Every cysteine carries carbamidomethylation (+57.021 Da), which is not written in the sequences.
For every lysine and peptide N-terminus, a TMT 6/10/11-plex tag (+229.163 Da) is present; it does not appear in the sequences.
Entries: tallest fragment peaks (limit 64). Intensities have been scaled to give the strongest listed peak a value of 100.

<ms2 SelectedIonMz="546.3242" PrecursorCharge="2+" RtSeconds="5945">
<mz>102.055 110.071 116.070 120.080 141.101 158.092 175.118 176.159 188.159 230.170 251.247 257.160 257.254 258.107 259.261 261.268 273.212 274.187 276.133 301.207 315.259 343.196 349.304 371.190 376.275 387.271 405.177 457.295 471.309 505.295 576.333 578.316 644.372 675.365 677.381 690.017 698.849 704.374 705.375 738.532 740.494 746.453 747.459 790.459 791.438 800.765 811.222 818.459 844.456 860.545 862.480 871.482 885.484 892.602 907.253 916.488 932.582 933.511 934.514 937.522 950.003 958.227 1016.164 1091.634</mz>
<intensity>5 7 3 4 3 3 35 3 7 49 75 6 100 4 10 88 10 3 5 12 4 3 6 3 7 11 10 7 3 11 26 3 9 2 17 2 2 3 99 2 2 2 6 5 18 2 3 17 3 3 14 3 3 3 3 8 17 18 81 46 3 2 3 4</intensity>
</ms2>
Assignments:
175.12  y1
274.19  y2
387.27  y3
644.37  y6
791.44  y7
301.21  b1
505.30  b3
576.33  b4
705.38  b5
818.46  b6
158.09  y1-NH3
257.16  y2-NH3
273.21  a1
677.38  a5
790.46  a6
1091.63  p
258.11  int GAE
276.13  int FGA
371.19  int GAEI
405.18  int FGAE
102.06  E immonium
120.08  F immonium
230.17  tag ion
Best match: AFGAEIVR
Assignment confidence: secure
Modifications: only the fixed ones
Theoretical neutral mass: 1090.6338 Da
Backbone bonds with an ion: 7 of 7
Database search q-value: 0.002
Protein: Cystathionine beta-synthase (MGAL_10B066050, A0A8B6FZ20)
Position in protein: 160-167
Protein's organism: Mytilus galloprovincialis
Order taken from the database: none

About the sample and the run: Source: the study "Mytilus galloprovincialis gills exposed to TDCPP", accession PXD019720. The sample under study is from Mytilus galloprovincialis. Experimental condition: run type: fraction series; material: gills; mixed conditions: control, solvent control (acetone) and TDCPP 10 µg/L at 7 and 28 days; extract: high pH reversed-phase peptide fraction; fraction: fraction 5. Proteins were digested with trypsin. Acquisition was done on LTQ Orbitrap Elite.